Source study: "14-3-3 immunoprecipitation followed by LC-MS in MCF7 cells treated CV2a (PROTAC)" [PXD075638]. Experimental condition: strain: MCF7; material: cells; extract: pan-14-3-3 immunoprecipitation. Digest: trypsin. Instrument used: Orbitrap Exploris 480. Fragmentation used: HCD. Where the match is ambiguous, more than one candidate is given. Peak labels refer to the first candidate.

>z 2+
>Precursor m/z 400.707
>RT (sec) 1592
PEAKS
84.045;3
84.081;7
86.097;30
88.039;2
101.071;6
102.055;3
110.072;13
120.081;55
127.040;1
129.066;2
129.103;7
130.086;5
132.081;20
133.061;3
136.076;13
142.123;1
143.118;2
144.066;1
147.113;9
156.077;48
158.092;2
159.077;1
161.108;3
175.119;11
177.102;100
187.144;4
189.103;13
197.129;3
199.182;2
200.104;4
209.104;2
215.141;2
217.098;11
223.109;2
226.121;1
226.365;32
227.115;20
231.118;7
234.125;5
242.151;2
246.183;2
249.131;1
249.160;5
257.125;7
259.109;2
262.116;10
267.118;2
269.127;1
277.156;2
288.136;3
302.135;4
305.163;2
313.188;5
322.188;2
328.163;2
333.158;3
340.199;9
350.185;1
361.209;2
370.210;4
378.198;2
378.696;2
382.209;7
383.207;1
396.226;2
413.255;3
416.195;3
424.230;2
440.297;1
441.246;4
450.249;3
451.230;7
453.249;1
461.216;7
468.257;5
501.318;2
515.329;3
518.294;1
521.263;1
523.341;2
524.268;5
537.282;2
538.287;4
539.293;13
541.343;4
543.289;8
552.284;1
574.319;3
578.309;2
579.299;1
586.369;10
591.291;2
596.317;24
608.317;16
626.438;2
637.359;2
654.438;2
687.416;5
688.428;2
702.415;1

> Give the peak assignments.
156.077 y1, 227.115 y2, 468.257 y5, 539.293 y6, 262.116 b2, 333.158 b3, 209.104 y2-H2O, 234.125 a2, 305.163 a3, 242.151 internal AVA, 313.188 internal AVAA, 110.072 imm(H), 120.081 imm(F)

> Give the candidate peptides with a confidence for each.
FNAVAAAH
Conf.: 85%
Not ruled out: anything else (15%)

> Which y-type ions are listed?
y1, y2, y5 and y6.

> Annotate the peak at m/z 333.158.
The m/z 333.158 peak is b3, meaning the first 3 residues (FNA), charge 1+.

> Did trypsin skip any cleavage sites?
No.